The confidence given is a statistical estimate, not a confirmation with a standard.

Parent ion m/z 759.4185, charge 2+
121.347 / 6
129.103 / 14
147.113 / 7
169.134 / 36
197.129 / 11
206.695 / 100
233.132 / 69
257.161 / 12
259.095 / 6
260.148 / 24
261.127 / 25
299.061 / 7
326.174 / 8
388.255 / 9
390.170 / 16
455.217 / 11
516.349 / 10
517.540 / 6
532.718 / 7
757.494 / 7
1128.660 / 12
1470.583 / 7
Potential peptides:
  M(+15.99)LEEEILQKLQK 99%
Modifications: oxidation on M1 | Monoisotopic mass: 1516.8171 Da | Precursor error: +3.5 ppm | Share of listed intensity explained: 51% | Cleavages seen: 6 of 11 | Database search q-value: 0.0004 | Measured neutral mass: 1516.822 Da | Order taken from the database: M1-L2, E4-I6, L7-Q8, L10-Q11
Peak assignments: 129.103 is y1-18, 147.113 is y1, 197.129 is b2-64, 233.132 is a2, 257.161 is y2-18, 261.127 is b2, 326.174 is b3-64, 388.255 is y3, 390.170 is b3, 455.217 is b4-64, 516.349 is y4, 757.494 is y6, 1128.660 is y9

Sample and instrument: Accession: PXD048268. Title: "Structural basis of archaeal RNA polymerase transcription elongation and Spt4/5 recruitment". The specimen is from Pyrococcus furiosus. His-tag pulldown on MagneHis beads from lysed cells, acetone precipitation, SDS-PAGE with 23 gel slices, in-gel trypsin digestion, C18 nanoLC, Q Exactive HF DDA Top30; Mascot-merged results per lane. Sample conditions: strain: HisOnly; material: His-tag affinity eluate from cell lysate; genotype: plasmid expressing 6xHis-tag only; treatment: pulldown bait: His-tag only (control); time: 12 hours growth; medium: half-strength SME with yeast extract, peptone, pyruvate; setting: 95 °C, anaerobic. The peptides come from proteins digested with trypsin. The data come from Q Exactive HF.